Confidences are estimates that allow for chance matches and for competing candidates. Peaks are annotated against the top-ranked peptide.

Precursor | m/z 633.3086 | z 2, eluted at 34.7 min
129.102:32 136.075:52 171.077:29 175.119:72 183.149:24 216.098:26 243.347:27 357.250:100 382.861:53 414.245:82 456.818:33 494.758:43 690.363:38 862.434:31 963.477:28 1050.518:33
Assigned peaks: 414.245 -> y4, 175.119 -> y1, 690.363 -> y6, 1050.518 -> y10, 862.434 -> y8, 963.477 -> y9, 216.098 -> b2
First choice: NTSTTAFEPAAR
Match probability: 99%
PTMs: none; Calculated mass: 1264.6048 Da; Matched intensity: 44%; Backbone bonds with an ion: 6 of 11; Taxon: Salpingoeca rosetta; Observed mass: 1264.603 Da

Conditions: Photoaffinity probe (7.5 µM) labelling with UV crosslinking, then click chemistry to biotin-TAMRA. Streptavidin enrichment with on-bead trypsin/Lys-C digestion, or in-gel digestion. Nano-LC on a 50 cm C18 column, DDA on Q Exactive Plus/HF. The sample was digested using trypsin.